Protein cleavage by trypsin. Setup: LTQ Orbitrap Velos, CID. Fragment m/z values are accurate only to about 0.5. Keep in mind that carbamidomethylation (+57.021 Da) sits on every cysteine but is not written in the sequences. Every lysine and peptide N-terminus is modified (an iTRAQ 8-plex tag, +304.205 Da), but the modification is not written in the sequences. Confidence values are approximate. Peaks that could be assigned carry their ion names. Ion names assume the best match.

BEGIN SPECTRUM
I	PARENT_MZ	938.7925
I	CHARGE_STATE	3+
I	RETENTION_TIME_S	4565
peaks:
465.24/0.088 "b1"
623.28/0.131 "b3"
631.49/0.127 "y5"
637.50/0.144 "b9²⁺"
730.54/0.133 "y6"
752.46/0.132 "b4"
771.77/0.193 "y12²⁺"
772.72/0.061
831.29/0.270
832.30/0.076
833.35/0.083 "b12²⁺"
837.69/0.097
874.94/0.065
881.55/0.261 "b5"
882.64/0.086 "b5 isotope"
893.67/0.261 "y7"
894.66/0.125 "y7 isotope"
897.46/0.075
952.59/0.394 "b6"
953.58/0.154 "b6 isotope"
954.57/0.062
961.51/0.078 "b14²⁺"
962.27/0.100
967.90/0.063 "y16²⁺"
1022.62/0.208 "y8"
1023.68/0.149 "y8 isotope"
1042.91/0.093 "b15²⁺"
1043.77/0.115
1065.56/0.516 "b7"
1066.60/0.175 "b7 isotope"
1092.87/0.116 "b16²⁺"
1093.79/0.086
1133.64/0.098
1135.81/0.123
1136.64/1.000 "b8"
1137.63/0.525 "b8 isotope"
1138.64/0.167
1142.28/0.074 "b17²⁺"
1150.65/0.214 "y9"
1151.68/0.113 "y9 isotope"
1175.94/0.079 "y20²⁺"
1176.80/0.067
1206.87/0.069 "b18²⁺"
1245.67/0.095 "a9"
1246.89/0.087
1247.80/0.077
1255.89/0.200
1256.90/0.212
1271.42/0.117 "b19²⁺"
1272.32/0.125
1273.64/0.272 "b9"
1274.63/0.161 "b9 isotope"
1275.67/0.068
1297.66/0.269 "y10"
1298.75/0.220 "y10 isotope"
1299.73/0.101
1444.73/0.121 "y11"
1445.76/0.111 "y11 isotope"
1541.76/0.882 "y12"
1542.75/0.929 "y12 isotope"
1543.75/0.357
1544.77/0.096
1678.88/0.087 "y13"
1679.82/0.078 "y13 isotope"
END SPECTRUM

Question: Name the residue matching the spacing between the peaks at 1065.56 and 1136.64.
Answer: The spacing of 71.08 matches alanine (A), whose residue mass is 71.04.

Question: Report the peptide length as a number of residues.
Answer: Peptide length = 21 residues.

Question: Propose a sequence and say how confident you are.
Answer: CSAEEALAHPFFQEYVVEEVR (confident, 99%)

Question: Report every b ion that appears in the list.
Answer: b1, b3, b4, b5, b6, b7, b8, b9, b12, b14, b15, b16, b17, b18 and b19.

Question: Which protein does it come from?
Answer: Phosphorylase b kinase gamma catalytic chain, skeletal muscle/heart isoform (Phkg1, P13286, Rattus norvegicus), residues 277 to 297.